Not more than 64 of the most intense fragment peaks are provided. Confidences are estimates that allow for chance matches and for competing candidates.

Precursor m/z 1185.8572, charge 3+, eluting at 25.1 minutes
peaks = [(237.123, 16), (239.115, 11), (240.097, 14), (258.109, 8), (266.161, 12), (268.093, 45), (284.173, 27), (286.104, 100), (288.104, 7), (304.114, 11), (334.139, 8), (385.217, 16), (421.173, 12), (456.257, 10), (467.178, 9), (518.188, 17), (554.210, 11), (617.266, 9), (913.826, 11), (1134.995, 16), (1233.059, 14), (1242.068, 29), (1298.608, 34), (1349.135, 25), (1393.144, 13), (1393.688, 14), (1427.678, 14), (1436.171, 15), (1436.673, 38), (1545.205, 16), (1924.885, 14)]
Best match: DSTYSMSSTLTLTKDEYERHNSYTC[Carbamidomethyl]EATHK
P(correct): 90%
Modified residues: carbamidomethylation on C25 | Elemental formula: C148H227N41O57S2 | Precursor mass error: -1.9 ppm | Intensity explained: 66% | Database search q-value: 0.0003 | Measured neutral mass: 3554.550 Da | Stretches of unproven order: D1-T3, T11-L12, T13-E26, H29-K30
Peaks accounted for:
ion	m/z
y2	284.173
y3	385.217
y4	456.257
y18++	1134.995
y20++	1242.068
y21++	1298.608
y22++	1349.135
y24++	1436.171
y26++	1545.205
b3	304.114
b4	467.178
b5	554.210
y2-H2O	266.161
y20-H2O++	1233.059
b3-H2O	286.104
int(TH)	239.115
y24++ 13C	1436.673

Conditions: Sample from Homo sapiens. FLAG-M2 magnetic bead immunoprecipitation; on-bead urea denaturation, TCEP reduction, chloroacetamide alkylation, LysC/trypsin digestion, C18 stage tip cleanup (SP3 for detergent-containing samples); LC-MS/MS on Q Exactive. Recorded for this sample: strain: HUDEP-2. Digestion protease: trypsin. Peptides were fragmented with HCD and the spectra were recorded on Q Exactive.